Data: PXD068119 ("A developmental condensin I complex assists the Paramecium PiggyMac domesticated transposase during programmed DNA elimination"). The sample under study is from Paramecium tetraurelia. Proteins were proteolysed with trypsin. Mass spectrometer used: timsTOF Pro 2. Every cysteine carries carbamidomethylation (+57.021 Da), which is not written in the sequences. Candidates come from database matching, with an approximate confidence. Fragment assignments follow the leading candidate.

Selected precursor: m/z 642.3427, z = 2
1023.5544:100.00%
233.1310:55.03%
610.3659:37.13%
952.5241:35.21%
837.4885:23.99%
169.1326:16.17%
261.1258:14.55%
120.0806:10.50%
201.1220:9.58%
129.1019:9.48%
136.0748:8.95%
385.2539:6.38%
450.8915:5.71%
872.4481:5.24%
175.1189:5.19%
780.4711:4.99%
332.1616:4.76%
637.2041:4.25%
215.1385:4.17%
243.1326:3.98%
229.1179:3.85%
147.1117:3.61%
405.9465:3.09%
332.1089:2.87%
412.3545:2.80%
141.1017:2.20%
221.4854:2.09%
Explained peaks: 175.1189 y1 | 233.1310 a2 | 261.1258 b2 | 332.1616 b3 | 385.2539 y3 | 610.3659 y5 | 780.4711 y7 | 837.4885 y8 | 952.5241 y9 | 1023.5544 y10
Best match: M[Oxidation]IADGGLPQPIR, firm
PTMs: oxidation on M1; Formula: C55H94N16O17S; Precursor mass error: +0.4 ppm; Explained intensity: 74%; Backbone bonds with an ion: 7 of 11; Order not shown by the fragments: M1-I2, G6-L7, P8-Q9, P10-I11